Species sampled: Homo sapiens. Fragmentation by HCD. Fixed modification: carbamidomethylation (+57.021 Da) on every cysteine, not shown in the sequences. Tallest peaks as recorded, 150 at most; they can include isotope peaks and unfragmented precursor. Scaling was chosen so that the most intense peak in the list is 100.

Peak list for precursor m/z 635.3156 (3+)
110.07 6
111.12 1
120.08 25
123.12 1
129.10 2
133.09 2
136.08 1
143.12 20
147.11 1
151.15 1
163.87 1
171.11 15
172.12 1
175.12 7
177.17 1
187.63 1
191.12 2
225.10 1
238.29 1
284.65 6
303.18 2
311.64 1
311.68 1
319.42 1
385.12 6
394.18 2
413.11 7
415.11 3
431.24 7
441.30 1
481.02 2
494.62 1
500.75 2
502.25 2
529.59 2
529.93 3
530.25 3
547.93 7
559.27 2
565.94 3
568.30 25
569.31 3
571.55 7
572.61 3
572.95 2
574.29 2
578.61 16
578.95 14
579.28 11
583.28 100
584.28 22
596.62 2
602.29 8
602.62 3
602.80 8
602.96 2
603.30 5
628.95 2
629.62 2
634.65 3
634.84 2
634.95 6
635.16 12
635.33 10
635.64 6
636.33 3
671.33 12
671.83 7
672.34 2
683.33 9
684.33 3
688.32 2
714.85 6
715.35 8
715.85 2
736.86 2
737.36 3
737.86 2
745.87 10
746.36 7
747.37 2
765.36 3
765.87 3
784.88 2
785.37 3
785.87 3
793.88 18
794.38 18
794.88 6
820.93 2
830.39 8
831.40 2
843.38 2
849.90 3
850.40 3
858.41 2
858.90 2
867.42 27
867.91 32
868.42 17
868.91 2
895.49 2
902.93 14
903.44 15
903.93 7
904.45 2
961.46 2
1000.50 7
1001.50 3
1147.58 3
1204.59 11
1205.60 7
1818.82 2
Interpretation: VAFGTSHGFGLFDHQQR [very high, 99%]
Modifications: none | Molecular formula: C86H122N26O24 | Share of listed intensity explained: 57% | Bonds covered: 16 of 16 | Protein: LLGL scribble cell polarity complex component 2 (LLGL2, Q6P1M3) | Residues: 603-619 | Species: Homo sapiens | Measured neutral mass: 1902.925 Da
What each peak is:
| m/z | ion |
|---|---|
| 110.07 | imm(H) |
| 120.08 | imm(F) |
| 143.12 | a2 |
| 171.11 | b2 |
| 172.12 | b2 isotope |
| 175.12 | y1 |
| 225.10 | int. SH |
| 284.65 | y4²⁺ |
| 303.18 | y2 |
| 394.18 | int. HQQ |
| 431.24 | y3 |
| 500.75 | y8²⁺ |
| 529.59 | y14³⁺ |
| 529.93 | y14³⁺ isotope |
| 568.30 | y4 |
| 574.29 | y9²⁺ |
| 578.61 | y15³⁺ |
| 578.95 | y15³⁺ isotope |
| 579.28 | y15³⁺ 2nd isotope |
| 602.29 | y16³⁺ |
| 602.62 | y16³⁺ isotope |
| 602.96 | y16³⁺ 2nd isotope |
| 671.33 | y11²⁺ |
| 671.83 | y11²⁺ isotope |
| 672.34 | y11²⁺ 2nd isotope |
| 683.33 | y5 |
| 684.33 | y5 isotope |
| 714.85 | y12²⁺ |
| 715.35 | y12²⁺ isotope |
| 715.85 | y12²⁺ 2nd isotope |
| 737.36 | b14²⁺ |
| 737.86 | b14²⁺ isotope |
| 765.36 | y13²⁺ |
| 765.87 | y13²⁺ isotope |
| 784.88 | y14-H2O²⁺ |
| 785.37 | y14-NH3²⁺ |
| 785.87 | y14-NH3²⁺ isotope |
| 793.88 | y14²⁺ |
| 830.39 | y6 |
| 831.40 | y6 isotope |
| 858.41 | y15-H2O²⁺ |
| 867.42 | y15²⁺ |
| 867.91 | y15²⁺ isotope |
| 868.42 | y15²⁺ 2nd isotope |
| 868.91 | y15²⁺ 3rd isotope |
| 902.93 | y16²⁺ |
| 903.44 | y16²⁺ isotope |
| 903.93 | y16²⁺ 2nd isotope |
| 961.46 | b10 |
| 1000.50 | y8 |
| 1001.50 | y8 isotope |
| 1147.58 | y9 |
| 1204.59 | y10 |
| 1205.60 | y10 isotope |